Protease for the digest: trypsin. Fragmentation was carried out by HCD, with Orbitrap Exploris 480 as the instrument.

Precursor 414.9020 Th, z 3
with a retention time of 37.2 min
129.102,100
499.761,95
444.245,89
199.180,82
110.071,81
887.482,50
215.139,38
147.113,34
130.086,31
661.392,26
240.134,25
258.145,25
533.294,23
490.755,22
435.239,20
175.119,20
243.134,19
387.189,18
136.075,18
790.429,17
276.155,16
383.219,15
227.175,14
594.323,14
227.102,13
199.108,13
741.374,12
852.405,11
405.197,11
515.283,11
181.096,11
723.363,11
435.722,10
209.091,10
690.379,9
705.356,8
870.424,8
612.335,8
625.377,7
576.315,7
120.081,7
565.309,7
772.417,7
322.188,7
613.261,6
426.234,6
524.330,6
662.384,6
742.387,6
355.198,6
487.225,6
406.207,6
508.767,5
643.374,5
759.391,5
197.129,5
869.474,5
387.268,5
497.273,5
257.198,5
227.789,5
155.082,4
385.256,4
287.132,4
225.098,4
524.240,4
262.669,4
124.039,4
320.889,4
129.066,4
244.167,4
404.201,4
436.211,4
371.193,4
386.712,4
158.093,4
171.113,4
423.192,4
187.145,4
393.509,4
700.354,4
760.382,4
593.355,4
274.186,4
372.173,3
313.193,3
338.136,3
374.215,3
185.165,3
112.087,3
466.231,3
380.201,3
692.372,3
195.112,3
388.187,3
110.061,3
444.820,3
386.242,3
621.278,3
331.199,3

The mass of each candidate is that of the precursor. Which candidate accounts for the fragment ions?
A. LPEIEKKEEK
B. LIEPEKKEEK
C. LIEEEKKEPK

The answer is B. Matched b and y ions stand at 8 for A, 12 for B and 8 for C.

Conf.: firm
What each peak is: y(1) (147.113), y(2) (276.155), y(3) (405.197), y(4) (533.294), y(5) (661.392), y(5)^2 (331.199), y(6) (790.429), y(7) (887.482), y(7)^2 (444.245), y(8)^2 (508.767), y(9)^2 (565.309), b(2) (227.175), y(1)-H2O (129.102), y(1)-NH3 (130.086), y(2)-H2O (258.145), y(3)-H2O (387.189), y(4)-H2O (515.283), y(5)-H2O (643.374), y(6)-H2O (772.417), y(6)-H2O^2 (386.712), y(7)-H2O (869.474), y(7)-H2O^2 (435.239), y(8)-H2O^2 (499.761), a(2) (199.180), int. EP-CO (199.108), int. EP-H2O (209.091), int. IE-CO (215.139), int. EP (227.102), int. IE (243.134), int. KK (257.198), int. PEK (355.198), int. EKK (386.242), int. PEKKE (612.335), int. PEKKEE (741.374)